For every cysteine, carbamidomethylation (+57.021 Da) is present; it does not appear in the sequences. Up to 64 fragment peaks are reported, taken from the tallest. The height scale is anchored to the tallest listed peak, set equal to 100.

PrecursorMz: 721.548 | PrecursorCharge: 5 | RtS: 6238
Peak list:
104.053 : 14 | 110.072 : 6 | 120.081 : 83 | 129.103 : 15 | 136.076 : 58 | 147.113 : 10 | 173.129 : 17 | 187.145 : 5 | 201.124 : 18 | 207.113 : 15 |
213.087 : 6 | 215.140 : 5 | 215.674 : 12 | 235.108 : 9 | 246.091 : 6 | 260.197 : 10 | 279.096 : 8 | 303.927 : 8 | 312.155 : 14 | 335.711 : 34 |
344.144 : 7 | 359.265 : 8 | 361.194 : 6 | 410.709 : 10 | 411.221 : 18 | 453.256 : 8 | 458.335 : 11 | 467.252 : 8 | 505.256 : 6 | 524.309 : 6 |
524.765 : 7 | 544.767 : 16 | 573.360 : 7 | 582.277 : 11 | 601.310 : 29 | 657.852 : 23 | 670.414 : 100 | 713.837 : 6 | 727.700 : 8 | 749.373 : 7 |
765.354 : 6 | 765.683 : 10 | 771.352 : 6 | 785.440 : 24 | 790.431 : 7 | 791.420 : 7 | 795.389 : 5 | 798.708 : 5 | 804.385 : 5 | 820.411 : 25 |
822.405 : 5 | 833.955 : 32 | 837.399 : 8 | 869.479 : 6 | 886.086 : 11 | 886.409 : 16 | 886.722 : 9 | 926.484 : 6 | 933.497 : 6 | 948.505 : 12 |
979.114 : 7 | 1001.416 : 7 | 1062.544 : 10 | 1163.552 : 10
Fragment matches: 147.113 -> y1 +K, 260.197 -> y2 +L, 359.265 -> y3 +V, 458.335 -> y4 +V, 573.360 -> y5 +D, 670.414 -> y6 +P, 335.711 -> y6++, 785.440 -> y7 +D, 948.505 -> y8 +Y, 1062.544 -> y9 +N, 235.108 -> b2 +FS, 505.256 -> b4 +NR, 749.373 -> b6 +PF, 820.411 -> b7 +A, 410.709 -> b7++, 933.497 -> b8 +L, 467.252 -> b8++, 524.765 -> b9++ +D, 1163.552 -> b10 +D, 582.277 -> b10++, 771.352 -> b19+++, 804.385 -> b20+++ +V, 129.103 -> y1-H2O, 207.113 -> a2, 173.129 -> TV-CO internal, 201.124 -> TV internal, 213.087 -> DP internal, 246.091 -> MN internal, 279.096 -> DY internal, 312.155 -> PDV internal, 344.144 -> LDD internal, 411.221 -> PDVV internal, 524.309 -> PDVVL internal, 104.053 -> Imm-M, 110.072 -> Imm-H, 120.081 -> Imm-F, 136.076 -> Imm-Y
Proposed peptide: FSNRPFALDDLDDYEKHFTVMNYDPDVVLK
Probability: 99%
PTMs: none | Bonds covered: 18 of 29 | From protein: Tubulin--tyrosine ligase-like protein 12 (Ttll12, Q3UDE2) | Measured neutral mass: 3602.704 Da | Residues whose order the peaks leave open: F1-S2, N3-R4, P5-F6, L11-T19

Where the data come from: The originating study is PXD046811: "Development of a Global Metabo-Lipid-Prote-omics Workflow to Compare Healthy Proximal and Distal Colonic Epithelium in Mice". The sample was prepared from Mus musculus. Conditions of this sample: genotype: wild type; health: healthy. Digestion: trypsin. MS2 spectra: HCD, acquired on Q Exactive HF-X.